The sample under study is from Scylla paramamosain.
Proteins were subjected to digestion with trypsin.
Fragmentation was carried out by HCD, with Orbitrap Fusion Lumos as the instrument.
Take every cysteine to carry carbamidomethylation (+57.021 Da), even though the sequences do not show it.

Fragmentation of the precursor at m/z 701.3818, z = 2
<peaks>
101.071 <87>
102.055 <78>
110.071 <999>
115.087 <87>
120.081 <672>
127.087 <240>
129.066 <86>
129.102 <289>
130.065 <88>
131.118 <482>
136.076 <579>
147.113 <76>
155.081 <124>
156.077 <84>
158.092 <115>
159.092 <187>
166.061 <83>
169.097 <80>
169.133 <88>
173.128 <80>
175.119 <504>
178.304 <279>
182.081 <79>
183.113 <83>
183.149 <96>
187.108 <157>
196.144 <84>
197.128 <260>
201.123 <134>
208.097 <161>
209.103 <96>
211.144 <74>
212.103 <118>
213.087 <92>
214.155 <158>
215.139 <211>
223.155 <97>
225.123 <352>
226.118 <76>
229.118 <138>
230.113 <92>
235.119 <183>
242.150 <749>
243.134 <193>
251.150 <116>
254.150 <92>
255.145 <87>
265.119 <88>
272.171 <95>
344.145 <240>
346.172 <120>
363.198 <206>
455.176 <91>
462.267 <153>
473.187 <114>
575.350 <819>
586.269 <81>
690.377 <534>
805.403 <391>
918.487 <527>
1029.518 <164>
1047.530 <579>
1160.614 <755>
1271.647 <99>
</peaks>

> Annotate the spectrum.
m/z 175.119: y1 +R
m/z 363.198: y3 +ST
m/z 462.267: y4 +V
m/z 575.350: y5 +L
m/z 690.377: y6 +D
m/z 805.403: y7 +D
m/z 918.487: y8 +L
m/z 1047.530: y9 +E
m/z 1160.614: y10 +I
m/z 242.150: b2 +LQ
m/z 158.092: y1-NH3
m/z 346.172: y3-NH3
m/z 1029.518: y9-H2O
m/z 1271.647: y11-NH3
m/z 225.123: b2-NH3
m/z 214.155: a2
m/z 169.097: internal VS-H2O
m/z 187.108: internal VS
m/z 201.123: internal LD-CO
m/z 215.139: internal IE-CO
m/z 229.118: internal LD
m/z 243.134: internal IE
m/z 344.145: internal LDD
m/z 473.187: internal ELDD
m/z 101.071: imm Q
m/z 102.055: imm E

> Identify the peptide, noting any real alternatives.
{"LQIELDDLVSTR": 0.99}

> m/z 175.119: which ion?
The ion at m/z 175.119 is y1, corresponding to the last residue (R), charge 1+.

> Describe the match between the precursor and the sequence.
Calculated m/z 701.3828 implies an error of -1.5 ppm.